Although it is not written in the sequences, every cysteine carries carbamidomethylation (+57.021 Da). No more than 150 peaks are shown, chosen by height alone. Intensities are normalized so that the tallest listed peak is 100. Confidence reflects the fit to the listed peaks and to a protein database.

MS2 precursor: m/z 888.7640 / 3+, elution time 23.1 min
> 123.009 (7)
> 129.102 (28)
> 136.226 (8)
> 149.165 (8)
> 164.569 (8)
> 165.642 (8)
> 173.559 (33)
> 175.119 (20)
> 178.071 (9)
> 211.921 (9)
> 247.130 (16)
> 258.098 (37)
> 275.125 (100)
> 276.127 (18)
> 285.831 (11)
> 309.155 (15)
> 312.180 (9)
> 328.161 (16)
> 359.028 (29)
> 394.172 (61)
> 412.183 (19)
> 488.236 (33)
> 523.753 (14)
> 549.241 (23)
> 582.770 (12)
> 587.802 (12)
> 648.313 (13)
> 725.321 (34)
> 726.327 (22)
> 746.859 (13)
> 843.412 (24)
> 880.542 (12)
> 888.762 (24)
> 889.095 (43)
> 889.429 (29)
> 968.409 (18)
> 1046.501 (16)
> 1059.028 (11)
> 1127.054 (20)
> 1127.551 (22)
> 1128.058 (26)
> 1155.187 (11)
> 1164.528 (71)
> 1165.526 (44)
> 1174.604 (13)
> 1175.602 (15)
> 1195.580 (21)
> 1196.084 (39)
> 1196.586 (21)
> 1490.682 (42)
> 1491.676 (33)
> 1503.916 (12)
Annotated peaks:
175.119	y1 +R
725.321	y6
968.409	y8 +QD
1164.528	y10 +PV
582.770	y10++
1490.682	y13 +PTQ
1127.054	y21++
1195.580	y22++ +H
275.125	b2 +HH
412.183	b3 +H
549.241	b4 +H
648.313	b5 +V
488.236	b9++
1046.501	b10 +A
523.753	b10++
1174.604	b11 +K
587.802	b11++
394.172	b3-H2O
247.130	a2
888.762	parent+++
328.161	AGAQ internal
276.127	b2 M+1
726.327	y6 M+1
889.095	parent+++ M+1
889.429	parent+++ M+2
1127.551	y21++ M+1
1128.058	y21++ M+2
1165.526	y10 M+1
1175.602	b11 M+1
1196.084	y22++ M+1
1196.586	y22++ M+2
1491.676	y13 M+1
Call: HHHHVAGAQAKPTQPVQDSGYQDR [90%]
Modifications: none
Formula: C113H170N40O36
Calculated mass: 2663.2701 Da
Precursor mass error: +0.0 ppm
Cleavages seen: 11 of 23
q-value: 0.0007
Neutral mass: 2663.270 Da
Residues whose order the peaks leave open: A6-Q9, P12-Q14, P15-V16, Q17-D18, S19-D23

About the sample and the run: Peptides were generated by digestion with trypsin. Data acquired on Orbitrap Fusion.